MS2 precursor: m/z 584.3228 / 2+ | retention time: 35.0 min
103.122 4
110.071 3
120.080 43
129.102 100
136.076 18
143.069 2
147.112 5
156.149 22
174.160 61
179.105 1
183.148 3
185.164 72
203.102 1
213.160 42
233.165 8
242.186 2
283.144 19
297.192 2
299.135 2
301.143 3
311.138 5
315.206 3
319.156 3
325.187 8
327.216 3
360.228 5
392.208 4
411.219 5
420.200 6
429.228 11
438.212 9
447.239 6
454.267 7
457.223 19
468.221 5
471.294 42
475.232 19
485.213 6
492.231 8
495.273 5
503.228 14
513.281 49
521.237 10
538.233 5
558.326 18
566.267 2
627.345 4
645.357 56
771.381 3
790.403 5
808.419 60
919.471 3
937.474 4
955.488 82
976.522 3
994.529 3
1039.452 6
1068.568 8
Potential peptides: {"VLFYSSPNLK": "firm"}
Molecular formula: C56H86N12O15
Calculated monoisotopic mass: 1166.6336 Da
Bond coverage: 7 of 9
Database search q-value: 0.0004
Measured neutral mass: 1166.631 Da
Termini: one end was not made by the enzyme
Residues the ladder does not order: P7-L9
Fragment ions:
ion	m/z
y(1)	147.112
y(4)	471.294
y(5)	558.326
y(6)	645.357
y(7)	808.419
y(8)	955.488
y(9)	1068.568
b(2)	213.160
b(3)	360.228
y(1)-H2O	129.102
y(2)-H2O	242.186
y(4)-NH3	454.267
y(6)-H2O	627.345
y(7)-H2O	790.403
y(8)-H2O	937.474
a(2)	185.164
int. FY-CO	283.144
int. SPN	299.135
int. FY	311.138
int. PNL	325.187
immonium F	120.080
immonium Y	136.076

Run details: Proteins were subjected to digestion with trypsin.